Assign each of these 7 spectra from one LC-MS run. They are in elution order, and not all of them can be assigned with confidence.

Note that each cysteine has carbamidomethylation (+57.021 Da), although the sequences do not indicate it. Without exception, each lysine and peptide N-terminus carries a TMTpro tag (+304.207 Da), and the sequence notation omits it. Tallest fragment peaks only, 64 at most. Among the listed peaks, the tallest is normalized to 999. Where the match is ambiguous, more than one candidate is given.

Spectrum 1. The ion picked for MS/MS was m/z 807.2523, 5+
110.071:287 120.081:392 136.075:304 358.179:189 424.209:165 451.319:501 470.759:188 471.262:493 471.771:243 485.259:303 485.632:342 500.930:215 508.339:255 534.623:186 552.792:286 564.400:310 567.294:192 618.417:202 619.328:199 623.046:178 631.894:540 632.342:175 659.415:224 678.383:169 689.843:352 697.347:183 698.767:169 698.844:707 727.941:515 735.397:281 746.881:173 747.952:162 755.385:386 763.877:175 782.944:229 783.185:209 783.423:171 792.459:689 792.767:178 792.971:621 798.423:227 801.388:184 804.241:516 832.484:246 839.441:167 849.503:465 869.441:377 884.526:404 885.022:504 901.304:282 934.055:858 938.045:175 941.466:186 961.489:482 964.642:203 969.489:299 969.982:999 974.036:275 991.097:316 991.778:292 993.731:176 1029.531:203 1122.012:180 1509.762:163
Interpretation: MLEGPHYYTILDSGGIIVAIEHSSRPINVIK selected as M+1
Certainty: very strong
Other candidates: nothing close
Labelled peaks:
110.071 287 imm. H
120.081 392 ?
136.075 304 imm. Y
358.179 189 ?
424.209 165 ?
451.319 501 y1
470.759 188 ?
471.262 493 ?
471.771 243 ?
485.259 303 b6(2+)
485.632 342 y10(3+)
500.930 215 ?
508.339 255 ?
534.623 186 ?
552.792 286 ?
564.400 310 y2
567.294 192 ?
618.417 202 ?
619.328 199 ?
623.046 178 y14(3+)
631.894 540 ?
632.342 175 ?
659.415 224 y9(2+)
678.383 169 b3
689.843 352 b9-H2O(2+)
697.347 183 ?
698.767 169 ?
698.844 707 b9(2+)
727.941 515 y10(2+)
735.397 281 b4
746.881 173 ?
747.952 162 ?
755.385 386 b10(2+)
763.877 175 ?
782.944 229 ?
783.185 209 ?
783.423 171 ?
792.459 689 y11(2+)
792.767 178 ?
792.971 621 ?
798.423 227 ?
801.388 184 ?
804.241 516 ?
832.484 246 ?
839.441 167 ?
849.503 465 ?
869.441 377 b12(2+)
884.526 404 y13(2+)
885.022 504 y13(2+) 13C
901.304 282 ?
934.055 858 y14(2+)
938.045 175 ?
941.466 186 b14(2+)
961.489 482 ?
964.642 203 ?
969.489 299 ?
969.982 999 b15(2+)
974.036 275 ?
991.097 316 ?
991.778 292 ?
993.731 176 ?
1029.531 203 ?
1122.012 180 ?
1509.762 163 b10

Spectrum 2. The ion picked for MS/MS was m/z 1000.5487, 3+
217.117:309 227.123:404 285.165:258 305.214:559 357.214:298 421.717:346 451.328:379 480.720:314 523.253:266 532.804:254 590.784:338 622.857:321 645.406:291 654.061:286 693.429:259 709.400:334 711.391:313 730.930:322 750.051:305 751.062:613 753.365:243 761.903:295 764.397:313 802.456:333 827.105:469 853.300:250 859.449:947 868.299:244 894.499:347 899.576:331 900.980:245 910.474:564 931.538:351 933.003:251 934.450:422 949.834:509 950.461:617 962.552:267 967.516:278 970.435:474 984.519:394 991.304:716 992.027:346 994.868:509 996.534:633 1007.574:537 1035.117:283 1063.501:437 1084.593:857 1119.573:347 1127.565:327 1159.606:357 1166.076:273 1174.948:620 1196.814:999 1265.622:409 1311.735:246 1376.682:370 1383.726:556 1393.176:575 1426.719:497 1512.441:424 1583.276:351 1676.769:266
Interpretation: LFQDLYPFIQGEHVLNSQNK selected as M+1
Certainty: weak
Other candidates: nothing close
Labelled peaks:
217.117 309 ?
227.123 404 ?
285.165 258 ?
305.214 559 tag ion
357.214 298 ?
421.717 346 ?
451.328 379 y1
480.720 314 ?
523.253 266 ?
532.804 254 ?
590.784 338 ?
622.857 321 ?
645.406 291 ?
654.061 286 ?
693.429 259 b3
709.400 334 ?
711.391 313 ?
730.930 322 ?
750.051 305 ?
751.062 613 ?
753.365 243 ?
761.903 295 ?
764.397 313 ?
802.456 333 ?
827.105 469 ?
853.300 250 ?
859.449 947 ?
868.299 244 ?
894.499 347 y5
899.576 331 ?
900.980 245 y13-NH3(2+)
910.474 564 ?
931.538 351 ?
933.003 251 ?
934.450 422 ?
949.834 509 ?
950.461 617 ?
962.552 267 ?
967.516 278 ?
970.435 474 ?
984.519 394 ?
991.304 716 ?
992.027 346 ?
994.868 509 ?
996.534 633 b14(2+)
1007.574 537 y6
1035.117 283 ?
1063.501 437 ?
1084.593 857 b6
1119.573 347 ?
1127.565 327 ?
1159.606 357 ?
1166.076 273 ?
1174.948 620 ?
1196.814 999 ?
1265.622 409 ?
1311.735 246 ?
1376.682 370 ?
1383.726 556 ?
1393.176 575 ?
1426.719 497 ?
1512.441 424 ?
1583.276 351 ?
1676.769 266 ?

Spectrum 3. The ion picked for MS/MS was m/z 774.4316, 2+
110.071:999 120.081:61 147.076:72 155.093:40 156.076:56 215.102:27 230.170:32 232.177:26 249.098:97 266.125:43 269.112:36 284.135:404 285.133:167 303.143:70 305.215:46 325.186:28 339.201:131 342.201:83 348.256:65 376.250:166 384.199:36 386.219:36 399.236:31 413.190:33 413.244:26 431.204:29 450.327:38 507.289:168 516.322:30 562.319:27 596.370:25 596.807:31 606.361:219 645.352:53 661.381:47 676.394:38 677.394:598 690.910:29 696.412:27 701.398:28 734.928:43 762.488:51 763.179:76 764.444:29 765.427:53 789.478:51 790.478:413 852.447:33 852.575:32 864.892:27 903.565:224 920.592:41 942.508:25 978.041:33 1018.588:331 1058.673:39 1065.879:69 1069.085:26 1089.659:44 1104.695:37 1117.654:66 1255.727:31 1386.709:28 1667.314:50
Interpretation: AMVALIDVFHQ
Certainty: very strong
Other candidates: nothing close
Labelled peaks:
110.071 999 imm. H
120.081 61 imm. F
147.076 72 y1
155.093 40 ?
156.076 56 ?
215.102 27 internal DV
230.170 32 ?
232.177 26 ?
249.098 97 ?
266.125 43 y2-H2O
269.112 36 ?
284.135 404 y2
285.133 167 internal FH
303.143 70 ?
305.215 46 tag ion
325.186 28 ?
339.201 131 ?
342.201 83 internal LID
348.256 65 a1
376.250 166 b1
384.199 36 internal VFH
386.219 36 ?
399.236 31 ?
413.190 33 y3-H2O
413.244 26 ?
431.204 29 y3
450.327 38 ?
507.289 168 b2
516.322 30 ?
562.319 27 ?
596.370 25 ?
596.807 31 ?
606.361 219 b3
645.352 53 ?
661.381 47 ?
676.394 38 ?
677.394 598 b4
690.910 29 ?
696.412 27 ?
701.398 28 b10(2+)
734.928 43 ?
762.488 51 a5
763.179 76 ?
764.444 29 ?
765.427 53 precursor-H2O(2+)
789.478 51 ?
790.478 413 b5
852.447 33 ?
852.575 32 ?
864.892 27 ?
903.565 224 b6
920.592 41 ?
942.508 25 y8
978.041 33 ?
1018.588 331 b7
1058.673 39 ?
1065.879 69 ?
1069.085 26 ?
1089.659 44 a8
1104.695 37 ?
1117.654 66 b8
1255.727 31 ?
1386.709 28 ?
1667.314 50 ?

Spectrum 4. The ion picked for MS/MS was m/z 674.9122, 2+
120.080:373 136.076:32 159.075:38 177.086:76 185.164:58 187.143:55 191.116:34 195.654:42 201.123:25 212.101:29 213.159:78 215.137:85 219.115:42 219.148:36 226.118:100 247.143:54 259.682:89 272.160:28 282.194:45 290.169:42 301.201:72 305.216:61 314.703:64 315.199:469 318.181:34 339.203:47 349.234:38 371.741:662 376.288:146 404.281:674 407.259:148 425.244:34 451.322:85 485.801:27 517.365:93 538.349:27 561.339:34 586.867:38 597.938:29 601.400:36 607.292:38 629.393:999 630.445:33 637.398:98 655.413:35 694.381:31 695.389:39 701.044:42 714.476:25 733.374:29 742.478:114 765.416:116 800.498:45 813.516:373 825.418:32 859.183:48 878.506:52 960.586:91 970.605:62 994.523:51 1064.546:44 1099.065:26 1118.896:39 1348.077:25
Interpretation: VPQIAFVITG
Certainty: very strong
Other candidates: nothing close
Labelled peaks:
120.080 373 imm. F
136.076 32 ?
159.075 38 y2-H2O
177.086 76 y2
185.164 58 internal VI-CO
187.143 55 internal IT-CO
191.116 34 ?
195.654 42 ?
201.123 25 ?
212.101 29 ?
213.159 78 internal VI
215.137 85 internal IT
219.115 42 ?
219.148 36 internal FV-CO
226.118 100 internal PQ
247.143 54 internal FV
259.682 89 ?
272.160 28 y3-H2O
282.194 45 ?
290.169 42 y3
301.201 72 ?
305.216 61 tag ion
314.703 64 ?
315.199 469 ?
318.181 34 internal AFV
339.203 47 internal PQI
349.234 38 ?
371.741 662 ?
376.288 146 a1
404.281 674 b1
407.259 148 ?
425.244 34 ?
451.322 85 ?
485.801 27 ?
517.365 93 ?
538.349 27 ?
561.339 34 ?
586.867 38 ?
597.938 29 ?
601.400 36 a3
607.292 38 ?
629.393 999 b3
630.445 33 ?
637.398 98 ?
655.413 35 ?
694.381 31 ?
695.389 39 ?
701.044 42 ?
714.476 25 ?
733.374 29 ?
742.478 114 b4
765.416 116 ?
800.498 45 ?
813.516 373 b5
825.418 32 ?
859.183 48 ?
878.506 52 ?
960.586 91 b6
970.605 62 ?
994.523 51 ?
1064.546 44 ?
1099.065 26 ?
1118.896 39 ?
1348.077 25 ?

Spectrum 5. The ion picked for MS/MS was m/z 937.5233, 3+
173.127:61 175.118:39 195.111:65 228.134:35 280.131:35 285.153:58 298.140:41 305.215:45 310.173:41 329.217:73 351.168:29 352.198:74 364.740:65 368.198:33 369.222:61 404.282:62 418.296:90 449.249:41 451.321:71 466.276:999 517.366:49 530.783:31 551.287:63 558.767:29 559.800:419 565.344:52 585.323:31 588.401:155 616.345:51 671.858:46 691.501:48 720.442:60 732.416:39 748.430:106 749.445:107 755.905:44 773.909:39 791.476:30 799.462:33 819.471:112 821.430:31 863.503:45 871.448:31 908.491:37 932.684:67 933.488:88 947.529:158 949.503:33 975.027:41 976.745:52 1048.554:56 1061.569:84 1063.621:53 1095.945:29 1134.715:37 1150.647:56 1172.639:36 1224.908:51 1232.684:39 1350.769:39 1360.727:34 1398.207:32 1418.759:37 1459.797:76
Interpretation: LVACAQNGLEVSLSSLNLAVPPPR selected as M+1
Certainty: very strong
Other candidates: nothing close
Labelled peaks:
173.127 61 ?
175.118 39 y1
195.111 65 internal PP
228.134 35 internal LN
280.131 35 ?
285.153 58 internal NGL
298.140 41 ?
305.215 45 tag ion
310.173 41 ?
329.217 73 ?
351.168 29 ?
352.198 74 y3-NH3
364.740 65 ?
368.198 33 ?
369.222 61 y3
404.282 62 ?
418.296 90 b1
449.249 41 y4-NH3
451.321 71 ?
466.276 999 y4
517.366 49 b2
530.783 31 ?
551.287 63 ?
558.767 29 ?
559.800 419 ?
565.344 52 y5
585.323 31 ?
588.401 155 b3
616.345 51 ?
671.858 46 ?
691.501 48 ?
720.442 60 a4
732.416 39 ?
748.430 106 b4
749.445 107 ?
755.905 44 ?
773.909 39 ?
791.476 30 a5
799.462 33 ?
819.471 112 b5
821.430 31 ?
863.503 45 y8
871.448 31 ?
908.491 37 ?
932.684 67 ?
933.488 88 ?
947.529 158 b6
949.503 33 ?
975.027 41 ?
976.745 52 ?
1048.554 56 ?
1061.569 84 b7
1063.621 53 y10
1095.945 29 ?
1134.715 37 ?
1150.647 56 y11
1172.639 36 ?
1224.908 51 ?
1232.684 39 ?
1350.769 39 y13
1360.727 34 b10
1398.207 32 ?
1418.759 37 ?
1459.797 76 b11

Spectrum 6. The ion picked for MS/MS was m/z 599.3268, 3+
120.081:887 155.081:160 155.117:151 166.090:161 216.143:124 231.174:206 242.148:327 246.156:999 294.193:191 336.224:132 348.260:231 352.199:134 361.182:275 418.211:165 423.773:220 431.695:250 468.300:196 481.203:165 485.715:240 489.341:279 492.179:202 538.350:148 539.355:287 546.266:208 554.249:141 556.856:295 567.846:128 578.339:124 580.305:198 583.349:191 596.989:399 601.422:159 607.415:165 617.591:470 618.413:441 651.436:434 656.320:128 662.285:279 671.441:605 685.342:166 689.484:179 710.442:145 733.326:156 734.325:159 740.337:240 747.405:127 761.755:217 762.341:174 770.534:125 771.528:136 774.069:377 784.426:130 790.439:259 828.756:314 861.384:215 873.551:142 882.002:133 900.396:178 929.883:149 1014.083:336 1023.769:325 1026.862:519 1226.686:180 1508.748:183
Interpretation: ALLSVFQAWDDAR
Certainty: very strong
Other candidates: nothing close
Labelled peaks:
120.081 887 imm. F
155.081 160 ?
155.117 151 ?
166.090 161 ?
216.143 124 ?
231.174 206 ?
242.148 327 ?
246.156 999 y2
294.193 191 ?
336.224 132 ?
348.260 231 a1
352.199 134 ?
361.182 275 y3
418.211 165 ?
423.773 220 ?
431.695 250 ?
468.300 196 ?
481.203 165 ?
485.715 240 ?
489.341 279 ?
492.179 202 ?
538.350 148 ?
539.355 287 ?
546.266 208 ?
554.249 141 ?
556.856 295 ?
567.846 128 ?
578.339 124 ?
580.305 198 ?
583.349 191 ?
596.989 399 ?
601.422 159 ?
607.415 165 ?
617.591 470 ?
618.413 441 ?
651.436 434 ?
656.320 128 ?
662.285 279 y5
671.441 605 b4-H2O
685.342 166 ?
689.484 179 ?
710.442 145 ?
733.326 156 y6
734.325 159 ?
740.337 240 ?
747.405 127 ?
761.755 217 ?
762.341 174 ?
770.534 125 ?
771.528 136 ?
774.069 377 ?
784.426 130 ?
790.439 259 ?
828.756 314 ?
861.384 215 y7
873.551 142 ?
882.002 133 ?
900.396 178 ?
929.883 149 ?
1014.083 336 ?
1023.769 325 ?
1026.862 519 ?
1226.686 180 ?
1508.748 183 ?

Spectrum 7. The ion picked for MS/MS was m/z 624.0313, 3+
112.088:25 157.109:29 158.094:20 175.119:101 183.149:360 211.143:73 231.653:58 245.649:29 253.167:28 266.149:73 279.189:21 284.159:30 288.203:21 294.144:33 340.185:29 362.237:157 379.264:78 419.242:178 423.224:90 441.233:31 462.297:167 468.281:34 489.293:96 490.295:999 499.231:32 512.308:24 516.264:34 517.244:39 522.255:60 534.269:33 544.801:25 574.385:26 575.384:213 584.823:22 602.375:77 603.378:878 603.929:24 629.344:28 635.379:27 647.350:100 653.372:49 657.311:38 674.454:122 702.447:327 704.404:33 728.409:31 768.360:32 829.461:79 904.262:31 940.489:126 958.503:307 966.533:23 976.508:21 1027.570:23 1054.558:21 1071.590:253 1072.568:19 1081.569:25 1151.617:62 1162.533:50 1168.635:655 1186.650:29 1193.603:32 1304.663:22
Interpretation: GQLVPLET(-18.01)VLDMLR
Certainty: moderate
Other candidates: GQLVPLE(-18.01)TVLDMLR (very weak); GQLVPLETVLD(-18.01)MLR (very weak)
Labelled peaks for the leading candidate:
112.088 25 imm. R-NH3
157.109 29 y1-H2O
158.094 20 y1-NH3
175.119 101 y1
183.149 360 internal PL-CO
211.143 73 internal PL
231.653 58 ?
245.649 29 ?
253.167 28 ?
266.149 73 ?
279.189 21 ?
284.159 30 ?
288.203 21 y2
294.144 33 ?
340.185 29 internal PLE
362.237 157 b1
379.264 78 ?
419.242 178 y3
423.224 90 internal PLET(-18.01)
441.233 31 ?
462.297 167 a2
468.281 34 ?
489.293 96 ?
490.295 999 b2
499.231 32 ?
512.308 24 ?
516.264 34 y4-H2O
517.244 39 y4-NH3
522.255 60 ?
534.269 33 y4
544.801 25 ?
574.385 26 ?
575.384 213 a3
584.823 22 y10(2+)
602.375 77 ?
603.378 878 b3
603.929 24 ?
629.344 28 y5-H2O
635.379 27 internal PLET(-18.01)VL
647.350 100 y5
653.372 49 ?
657.311 38 ?
674.454 122 a4
702.447 327 b4
704.404 33 ?
728.409 31 y6-H2O
768.360 32 ?
829.461 79 y7
904.262 31 ?
940.489 126 y8-H2O
958.503 307 y8
966.533 23 ?
976.508 21 ?
1027.570 23 ?
1054.558 21 y9-NH3
1071.590 253 y9
1072.568 19 ?
1081.569 25 ?
1151.617 62 y10-NH3
1162.533 50 ?
1168.635 655 y10
1186.650 29 ?
1193.603 32 ?
1304.663 22 ?

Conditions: The biological source of the sample is Homo sapiens. Conditions of this sample: run type: fraction series; material: spinal cord tissue; extract: high-pH reversed-phase peptide fraction; fraction: 25. The sample was digested using trypsin. Instrument used: Orbitrap Astral. Fragmentation used: HCD.